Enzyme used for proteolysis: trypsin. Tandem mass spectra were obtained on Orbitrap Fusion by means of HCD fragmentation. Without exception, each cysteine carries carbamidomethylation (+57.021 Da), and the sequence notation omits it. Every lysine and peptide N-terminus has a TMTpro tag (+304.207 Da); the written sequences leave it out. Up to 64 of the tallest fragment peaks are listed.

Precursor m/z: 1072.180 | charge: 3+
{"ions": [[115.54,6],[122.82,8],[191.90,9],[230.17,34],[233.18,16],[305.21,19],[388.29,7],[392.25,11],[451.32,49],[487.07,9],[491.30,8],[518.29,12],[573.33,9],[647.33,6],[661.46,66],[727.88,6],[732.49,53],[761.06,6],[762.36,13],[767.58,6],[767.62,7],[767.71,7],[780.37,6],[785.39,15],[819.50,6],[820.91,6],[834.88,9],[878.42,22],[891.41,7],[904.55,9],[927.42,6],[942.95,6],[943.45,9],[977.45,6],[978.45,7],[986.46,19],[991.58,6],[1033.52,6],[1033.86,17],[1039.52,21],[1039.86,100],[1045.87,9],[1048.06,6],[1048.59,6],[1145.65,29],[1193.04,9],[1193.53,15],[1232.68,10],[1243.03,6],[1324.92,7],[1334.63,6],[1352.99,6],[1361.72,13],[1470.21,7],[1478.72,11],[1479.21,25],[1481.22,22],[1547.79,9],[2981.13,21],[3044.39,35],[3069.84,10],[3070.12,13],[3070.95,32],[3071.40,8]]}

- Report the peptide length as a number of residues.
  Its length is 22 residues.

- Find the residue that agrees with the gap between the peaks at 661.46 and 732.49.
  The gap amounts to 71.03; the matching residue is alanine (A) at residue mass 71.04.

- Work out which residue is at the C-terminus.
  K (lysine).

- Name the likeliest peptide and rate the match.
  SGS(ph)EDEMKDADESPGSGDAPLK
P(correct): 90%
Lower-ranked matches: S(ph)GSEDEMKDADESPGSGDAPLK (5%)
The doubt is over which residue is modified.

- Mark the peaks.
  305.21 whole tag, 392.25 b1, 451.32 y1, 518.29 b3-98, 573.33 y9^2, 647.33 b4-98, 661.46 y3, 727.88 b8-98^2, 732.49 y4, 762.36 b5-98, 785.39 b9-98^2, 820.91 b10-98^2, 878.42 b11-98^2, 891.41 b6-98, 904.55 y6, 927.42 b11^2, 942.95 b12-98^2, 943.45 b12-98^2+i, 986.46 b13-98^2, 991.58 y7, 1039.52 precursor-98^3, 1048.06 y15^2, 1048.59 y8, 1145.65 y9, 1193.04 b18-98^2, 1193.53 b18-98^2+i, 1232.68 y10, 1361.72 y11, 1547.79 y13